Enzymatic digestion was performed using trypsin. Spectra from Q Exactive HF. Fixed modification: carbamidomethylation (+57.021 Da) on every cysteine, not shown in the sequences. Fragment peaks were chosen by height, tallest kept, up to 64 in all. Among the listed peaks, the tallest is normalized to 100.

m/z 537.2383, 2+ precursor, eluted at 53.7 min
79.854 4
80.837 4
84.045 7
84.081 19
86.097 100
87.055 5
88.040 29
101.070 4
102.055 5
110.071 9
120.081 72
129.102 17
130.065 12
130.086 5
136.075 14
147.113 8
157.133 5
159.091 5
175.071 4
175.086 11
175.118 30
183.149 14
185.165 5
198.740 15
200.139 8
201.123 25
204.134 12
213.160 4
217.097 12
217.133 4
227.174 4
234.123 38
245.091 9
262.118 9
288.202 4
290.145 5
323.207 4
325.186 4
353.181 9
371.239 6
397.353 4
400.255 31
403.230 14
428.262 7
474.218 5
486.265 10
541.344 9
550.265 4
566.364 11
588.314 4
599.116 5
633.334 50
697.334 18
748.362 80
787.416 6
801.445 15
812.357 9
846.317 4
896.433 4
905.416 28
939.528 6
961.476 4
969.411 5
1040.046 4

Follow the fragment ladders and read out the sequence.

Converting the precursor at m/z 537.2383 (2+) to neutral mass gives 1072.462 Da.

In the y series, reading runs from the C-terminus and begins at water plus a proton (19.018):
y1 175.118: +156.100 = R
y2 290.145: +115.027 = D
y3 403.230: +113.085 = L/I
y4 550.265: +147.035 = M(+15.99)
y5 697.334: +147.069 = F
y6 812.357: +115.023 = D
Spacing between the final y ion and MH+: 261.11 = a gap, perhaps F + N

Combined: <gap 261.11>DFM[Oxidation]LDR. These steps give only the mass of each gap. Any L could be I.

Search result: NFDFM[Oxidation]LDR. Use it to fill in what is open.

The gap of 261.11 is NF, calculated 261.111.
The whole peptide comes to 1072.465 Da, against 1072.462 measured.

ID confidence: confident
Ions assigned: [(175.118, "y1"), (290.145, "y2"), (403.230, "y3"), (550.265, "y4"), (697.334, "y5"), (812.357, "y6"), (262.118, "b2"), (486.265, "y4-CH4SO"), (633.334, "y5-CH4SO"), (748.362, "y6-CH4SO"), (245.091, "b2-NH3"), (87.055, "a1"), (234.123, "a2"), (86.097, "L/I immonium"), (88.040, "D immonium"), (120.081, "F immonium")]